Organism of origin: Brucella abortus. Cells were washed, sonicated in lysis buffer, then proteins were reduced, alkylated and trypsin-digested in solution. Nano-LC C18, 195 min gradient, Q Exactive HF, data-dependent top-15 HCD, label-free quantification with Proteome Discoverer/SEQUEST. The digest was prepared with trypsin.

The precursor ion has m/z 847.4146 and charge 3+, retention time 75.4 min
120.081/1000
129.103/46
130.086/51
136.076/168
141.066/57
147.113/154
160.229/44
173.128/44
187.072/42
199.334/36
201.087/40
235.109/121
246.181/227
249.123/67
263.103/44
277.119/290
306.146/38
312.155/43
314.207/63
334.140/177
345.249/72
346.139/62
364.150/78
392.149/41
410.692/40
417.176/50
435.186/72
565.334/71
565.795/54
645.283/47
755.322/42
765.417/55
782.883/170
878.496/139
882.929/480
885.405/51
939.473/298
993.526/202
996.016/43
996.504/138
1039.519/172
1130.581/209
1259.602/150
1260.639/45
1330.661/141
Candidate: ADFESLLAESFAEHDLAEGYVVK
Confidence: 99%
Modifications: none
Formula: C115H170N26O39
Calculated monoisotopic mass: 2539.2118 Da
Precursor mass error: +4.0 ppm
Explained intensity: 87%
Bond coverage: 16 of 22
Precursor neutral mass: 2539.222 Da
Order not fixed by the main ion series: A1-D2, A8-E9, S10-F11, A12-E13, A17-E18, G19-Y20
Fragment annotation: F immonium = 120.081 | y1-H2O = 129.103 | y1-NH3 = 130.086 | Y immonium = 136.076 | y1 = 147.113 | y3++ = 173.128 | b2 = 187.072 | int. AE = 201.087 | int. SF = 235.109 | y2 = 246.181 | int. FE-CO = 249.123 | int. DF = 263.103 | int. FE = 277.119 | a3 = 306.146 | int. SLL = 314.207 | b3 = 334.140 | y3 = 345.249 | int. FES-H2O = 346.139 | int. FES = 364.150 | int. AESF = 435.186 | y5 = 565.334 | y10++ = 565.795 | b6-H2O = 645.283 | y7 = 765.417 | y14++ = 782.883 | y8 = 878.496 | y16++ = 882.929 | y17++ = 939.473 | y9 = 993.526 | y18++ = 996.016 | y19++ = 1039.519 | y10 = 1130.581 | y12 = 1330.661